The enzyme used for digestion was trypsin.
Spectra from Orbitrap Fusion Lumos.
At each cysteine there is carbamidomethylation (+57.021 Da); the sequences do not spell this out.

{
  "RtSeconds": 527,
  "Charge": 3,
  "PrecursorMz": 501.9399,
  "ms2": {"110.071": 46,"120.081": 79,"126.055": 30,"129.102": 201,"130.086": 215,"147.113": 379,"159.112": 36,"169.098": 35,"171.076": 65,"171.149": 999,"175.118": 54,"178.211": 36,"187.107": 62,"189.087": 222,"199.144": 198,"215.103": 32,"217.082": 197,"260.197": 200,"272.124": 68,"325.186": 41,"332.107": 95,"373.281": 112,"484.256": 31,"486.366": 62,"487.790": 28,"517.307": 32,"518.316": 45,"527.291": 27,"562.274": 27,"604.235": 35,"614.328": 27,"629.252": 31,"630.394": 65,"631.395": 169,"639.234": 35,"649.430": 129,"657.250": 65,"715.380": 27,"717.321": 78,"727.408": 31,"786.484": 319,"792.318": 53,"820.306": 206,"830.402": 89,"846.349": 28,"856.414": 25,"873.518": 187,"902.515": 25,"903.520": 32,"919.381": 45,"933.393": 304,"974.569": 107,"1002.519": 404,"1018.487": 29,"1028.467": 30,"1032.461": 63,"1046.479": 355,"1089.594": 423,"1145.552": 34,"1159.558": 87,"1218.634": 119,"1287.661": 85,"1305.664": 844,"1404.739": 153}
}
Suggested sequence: VVSEDTSHYILIK
P(correct): 0.99
Alternative assignments: -
Molecular formula: C68H110N16O22
Calculated mass: 1502.7981 Da
Bonds covered: 12 of 12
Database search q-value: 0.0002
Observed mass: 1502.798 Da
Peak labels: imm(H) at 110.07, y1-H2O at 129.10, y1-NH3 at 130.09, y1 at 147.11, internal VS-CO at 159.11, internal VS-H2O at 169.10, internal TS-H2O at 171.08, a2 at 171.15, internal VS at 187.11, internal TS at 189.09, b2 at 199.14, internal SE at 217.08, y2 at 260.20, internal SED at 332.11, y3 at 373.28, y4 at 486.37, y8++ at 487.79, y5 at 649.43, y6 at 786.48, y7 at 873.52, y8 at 974.57, y9 at 1089.59, y10 at 1218.63, y11-H2O at 1287.66, y11 at 1305.66, y12 at 1404.74